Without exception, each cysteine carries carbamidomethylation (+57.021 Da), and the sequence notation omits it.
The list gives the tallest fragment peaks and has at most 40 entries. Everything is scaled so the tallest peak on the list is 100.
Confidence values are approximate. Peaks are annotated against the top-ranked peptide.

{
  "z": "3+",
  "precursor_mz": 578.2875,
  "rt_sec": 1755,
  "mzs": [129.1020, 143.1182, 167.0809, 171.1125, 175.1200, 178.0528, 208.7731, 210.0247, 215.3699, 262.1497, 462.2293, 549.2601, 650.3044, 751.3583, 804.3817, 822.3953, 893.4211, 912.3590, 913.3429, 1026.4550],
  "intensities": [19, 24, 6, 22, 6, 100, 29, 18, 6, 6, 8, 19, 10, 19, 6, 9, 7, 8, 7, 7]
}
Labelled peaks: a2 143.1182, b2 171.1125, y1 175.1200, y2 262.1497, y4 462.2293, y5 549.2601, y6 650.3044, y7 751.3583, y8-H2O 804.3817, y8 822.3953, y9 893.4211
Assignment: AVSPANQATAATTSAESR (prob. 99%)
Share of listed intensity explained: 41%
Bond coverage: 9 of 17
Protein: DNA-directed RNA polymerase subunit beta (rpoB, Q9L637)
Taxon: Amycolatopsis mediterranei
Precursor neutral mass: 1731.841 Da
Order not fixed by the main ion series: A1-V2, S3-T9, A15-E16

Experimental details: Biological source: Amycolatopsis mediterranei S699. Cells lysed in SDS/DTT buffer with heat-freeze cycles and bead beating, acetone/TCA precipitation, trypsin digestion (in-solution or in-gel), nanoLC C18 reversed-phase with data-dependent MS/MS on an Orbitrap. Sample conditions: material: cells. Protease used: trypsin. Instrument | Q Exactive.